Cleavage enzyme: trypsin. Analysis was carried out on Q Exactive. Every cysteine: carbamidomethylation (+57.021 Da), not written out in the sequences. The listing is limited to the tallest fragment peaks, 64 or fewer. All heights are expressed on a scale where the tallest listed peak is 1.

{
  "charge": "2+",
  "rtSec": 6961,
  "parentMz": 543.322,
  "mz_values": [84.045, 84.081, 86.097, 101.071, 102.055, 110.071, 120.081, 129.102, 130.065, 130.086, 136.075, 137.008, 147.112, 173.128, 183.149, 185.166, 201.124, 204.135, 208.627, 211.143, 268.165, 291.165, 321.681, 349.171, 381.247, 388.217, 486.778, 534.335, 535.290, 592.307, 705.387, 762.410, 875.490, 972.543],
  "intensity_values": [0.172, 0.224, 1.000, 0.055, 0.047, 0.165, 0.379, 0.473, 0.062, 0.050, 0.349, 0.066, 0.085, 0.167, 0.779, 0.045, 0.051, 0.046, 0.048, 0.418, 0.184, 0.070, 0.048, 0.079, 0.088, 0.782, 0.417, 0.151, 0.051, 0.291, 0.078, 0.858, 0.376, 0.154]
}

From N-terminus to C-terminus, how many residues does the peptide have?
A total of 11 residues.

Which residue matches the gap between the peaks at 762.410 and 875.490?
A residue mass of 113.084, that of leucine or isoleucine (L/I), matches the observed gap of 113.080.

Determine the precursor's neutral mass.
The m/z less the proton mass (1.00728), all multiplied by 2, is 1084.629 Da.

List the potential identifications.
#1 IPLGLGFPSGK (0.99)

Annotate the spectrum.
84.081	imm K-NH3
86.097	imm L/I
120.081	imm F
129.102	y1-H2O
130.086	y1-NH3
147.112	y1
183.149	a2
204.135	y2
211.143	b2
268.165	internal-PLG
291.165	y3
381.247	b4
388.217	y4
486.778	y10²⁺
535.290	y5
592.307	y6
705.387	y7
762.410	y8
875.490	y9
972.543	y10

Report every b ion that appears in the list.
b2 and b4.

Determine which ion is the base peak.
At m/z 86.097 the ion is imm L/I, which denotes the immonium ion of leucine or isoleucine.